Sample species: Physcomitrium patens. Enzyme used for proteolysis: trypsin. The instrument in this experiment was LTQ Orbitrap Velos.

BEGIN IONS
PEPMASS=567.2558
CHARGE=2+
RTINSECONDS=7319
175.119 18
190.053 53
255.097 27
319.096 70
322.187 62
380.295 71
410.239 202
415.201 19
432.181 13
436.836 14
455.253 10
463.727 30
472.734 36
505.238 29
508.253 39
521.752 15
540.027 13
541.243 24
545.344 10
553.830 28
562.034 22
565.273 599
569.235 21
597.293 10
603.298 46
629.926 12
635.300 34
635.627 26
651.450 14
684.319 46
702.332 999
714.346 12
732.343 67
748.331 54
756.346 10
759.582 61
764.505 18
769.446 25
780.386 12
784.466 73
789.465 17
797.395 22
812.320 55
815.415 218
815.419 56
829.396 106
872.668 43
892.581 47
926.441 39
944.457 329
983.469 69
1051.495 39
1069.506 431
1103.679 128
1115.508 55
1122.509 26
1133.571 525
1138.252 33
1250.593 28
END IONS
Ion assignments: 175.119: y(1) +R; 322.187: y(2) +F; 508.253: y(4) +GE; 565.273: y(5) +G; 702.332: y(6) +H; 815.415: y(7) +L; 944.457: y(8) +E; 472.734: y(8)²⁺; 190.053: b(1) +[Acetyl]-M[Oxidation]; 319.096: b(2) +E; 432.181: b(3) +L; 569.235: b(4) +H; 812.320: b(7) +GGE; 684.319: y(6)-H2O; 926.441: y(8)-H2O; 463.727: y(8)-H2O²⁺; 255.097: b(2)-CH4SO; 505.238: b(4)-CH4SO; 541.243: a(4)
Best match: [Acetyl]-M[Oxidation]ELHGGEFR
Chance of being right: 99%
Formula: C48H72N14O16S | Precursor mass error: -0.1 ppm | Explained intensity: 52% | Bonds covered: 7 of 8 | Protein: Myb/SANT-like DNA-binding domain-containing protein (LOC112274983, A9SET4) | Location: 1-9 | Protein's organism: Physcomitrium patens | Observed mass: 1132.497 Da | Order not shown by the fragments: G6-E7